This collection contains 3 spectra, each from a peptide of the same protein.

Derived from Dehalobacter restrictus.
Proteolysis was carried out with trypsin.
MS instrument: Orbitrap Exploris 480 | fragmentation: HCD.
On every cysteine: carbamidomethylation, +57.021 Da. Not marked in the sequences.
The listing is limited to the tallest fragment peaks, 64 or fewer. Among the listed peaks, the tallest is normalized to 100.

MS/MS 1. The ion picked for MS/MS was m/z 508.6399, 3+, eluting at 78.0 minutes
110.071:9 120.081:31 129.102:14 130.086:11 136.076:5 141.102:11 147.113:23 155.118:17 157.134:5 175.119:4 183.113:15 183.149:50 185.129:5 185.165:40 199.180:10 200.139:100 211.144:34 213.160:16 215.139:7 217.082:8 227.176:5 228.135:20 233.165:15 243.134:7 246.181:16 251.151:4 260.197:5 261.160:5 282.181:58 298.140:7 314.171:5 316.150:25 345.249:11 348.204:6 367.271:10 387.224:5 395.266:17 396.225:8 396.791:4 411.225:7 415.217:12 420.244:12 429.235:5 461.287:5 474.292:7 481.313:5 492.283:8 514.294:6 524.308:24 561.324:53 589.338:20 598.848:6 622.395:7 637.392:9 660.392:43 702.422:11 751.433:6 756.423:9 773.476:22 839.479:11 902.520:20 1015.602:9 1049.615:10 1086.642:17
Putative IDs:
1. NIPLAIEIVSEVVK - 0.99
Ion assignments:
ion	m/z
y1-H2O	129.102
y1-NH3	130.086
y1	147.113
a2	200.139
b2	228.135
y2	246.181
int(PLA)	282.181
int(VSE-H2O)	298.140
int(AIE)	314.171
int(VSE)	316.150
y3	345.249
int(IPLA)	395.266
int(VSEV)	415.217
int(EIVS)	429.235
y4	474.292
b5-NH3	492.283
int(PLAIE)	524.308
y5	561.324
b6	622.395
int(PLAIEI)	637.392
y6	660.392
b7	751.433
y7	773.476
y8	902.520
y9	1015.602
y10	1086.642

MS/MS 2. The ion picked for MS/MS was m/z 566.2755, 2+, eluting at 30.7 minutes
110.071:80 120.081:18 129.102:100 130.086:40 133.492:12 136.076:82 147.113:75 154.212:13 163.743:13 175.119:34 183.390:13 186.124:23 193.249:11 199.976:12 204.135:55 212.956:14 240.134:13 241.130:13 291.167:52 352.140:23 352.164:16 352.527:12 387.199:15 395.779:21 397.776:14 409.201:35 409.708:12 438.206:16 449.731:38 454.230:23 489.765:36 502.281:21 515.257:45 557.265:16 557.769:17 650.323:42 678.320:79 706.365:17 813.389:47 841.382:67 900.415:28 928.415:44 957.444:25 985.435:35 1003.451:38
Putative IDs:
1. TREQYYSGK - 0.99
Ion assignments:
ion	m/z
y1-H2O	129.102
y1-NH3	130.086
immonium Y	136.076
y1	147.113
y2-H2O	186.124
y2	204.135
b2-NH3	241.130
y3	291.167
b3	387.199
y4	454.230
b4	515.257
p-H2O++	557.265
p-H2O++ isotope	557.769
a5	650.323
b5	678.320
a6	813.389
b6	841.382
a7	900.415
b7	928.415
a8	957.444
b8	985.435

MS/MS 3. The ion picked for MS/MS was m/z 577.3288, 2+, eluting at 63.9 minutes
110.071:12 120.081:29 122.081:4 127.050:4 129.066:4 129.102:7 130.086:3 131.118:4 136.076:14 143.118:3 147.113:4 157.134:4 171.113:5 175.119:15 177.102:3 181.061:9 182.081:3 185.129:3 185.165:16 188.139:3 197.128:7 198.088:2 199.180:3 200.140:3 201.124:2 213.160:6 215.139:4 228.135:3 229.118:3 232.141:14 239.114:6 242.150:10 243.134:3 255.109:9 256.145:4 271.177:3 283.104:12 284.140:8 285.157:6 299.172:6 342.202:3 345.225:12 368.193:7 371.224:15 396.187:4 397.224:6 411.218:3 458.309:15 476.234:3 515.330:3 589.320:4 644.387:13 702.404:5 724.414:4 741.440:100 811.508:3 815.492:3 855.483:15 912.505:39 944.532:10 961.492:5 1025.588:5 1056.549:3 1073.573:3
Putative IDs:
1. GALGNPWLIGR - 0.99
Ion assignments:
ion	m/z
b2	129.066
int(LG-CO)	143.118
int(AL-CO)	157.134
int(LG)	171.113
y1	175.119
int(AL)	185.129
y2	232.141
b3	242.150
int(PW-CO)	256.145
a4	271.177
int(PW)	284.140
int(LGN)	285.157
b4	299.172
y3	345.225
y6++	371.224
b5-NH3	396.187
int(PWL)	397.224
y4	458.309
y5	644.387
y6-NH3	724.414
y6	741.440
y7	855.483
y8	912.505
y9	1025.588

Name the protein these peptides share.
tRNA-dihydrouridine synthase (dusB, A0A857DF11).

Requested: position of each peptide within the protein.
NIPLAIEIVSEVVK (118-131), TREQYYSGK (173-181), GALGNPWLIGR (227-237).

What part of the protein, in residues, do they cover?
The peptides cover 34 of the 325 residues, i.e. 10%.